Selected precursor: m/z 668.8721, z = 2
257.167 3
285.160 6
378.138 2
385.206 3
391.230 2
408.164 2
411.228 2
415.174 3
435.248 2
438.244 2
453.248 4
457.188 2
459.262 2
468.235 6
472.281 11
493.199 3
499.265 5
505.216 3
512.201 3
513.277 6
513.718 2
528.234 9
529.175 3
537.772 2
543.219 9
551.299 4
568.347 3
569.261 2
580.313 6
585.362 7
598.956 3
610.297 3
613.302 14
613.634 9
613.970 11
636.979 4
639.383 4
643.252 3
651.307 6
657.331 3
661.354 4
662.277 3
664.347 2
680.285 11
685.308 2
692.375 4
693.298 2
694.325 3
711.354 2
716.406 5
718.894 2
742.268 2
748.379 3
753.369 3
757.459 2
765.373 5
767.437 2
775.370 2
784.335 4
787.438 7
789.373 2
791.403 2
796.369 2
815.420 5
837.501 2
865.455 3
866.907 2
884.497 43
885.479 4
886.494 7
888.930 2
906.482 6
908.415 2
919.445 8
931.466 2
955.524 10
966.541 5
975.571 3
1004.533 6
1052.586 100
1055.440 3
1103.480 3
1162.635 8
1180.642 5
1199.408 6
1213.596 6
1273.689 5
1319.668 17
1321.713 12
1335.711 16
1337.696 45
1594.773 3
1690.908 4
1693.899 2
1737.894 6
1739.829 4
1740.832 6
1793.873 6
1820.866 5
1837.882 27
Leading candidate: VGQPAPAMLPLDK (0.99)
PTMs: none
Molecular formula: C60H101N15O17S
Precursor error: +5.7 ppm
Backbone bonds with an ion: 8 of 12
Precursor neutral mass: 1335.730 Da
Order not shown by the fragments: V1-G2, P10-K13
Fragment ions: {"285.16": "b3", "453.25": "b5", "472.28": "y4", "585.36": "y5", "716.41": "y6", "787.44": "y7", "865.46": "b9", "884.50": "y8", "955.52": "y9", "1052.59": "y10", "1162.64": "y11-H2O", "1180.64": "y11"}

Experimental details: The specimen is from Phytophthora nicotianae. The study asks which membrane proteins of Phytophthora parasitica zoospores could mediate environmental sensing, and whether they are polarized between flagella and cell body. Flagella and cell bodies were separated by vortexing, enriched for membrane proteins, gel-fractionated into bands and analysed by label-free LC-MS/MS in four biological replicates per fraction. Enzymatic digestion was performed using trypsin. Spectra were acquired on timsTOF Pro.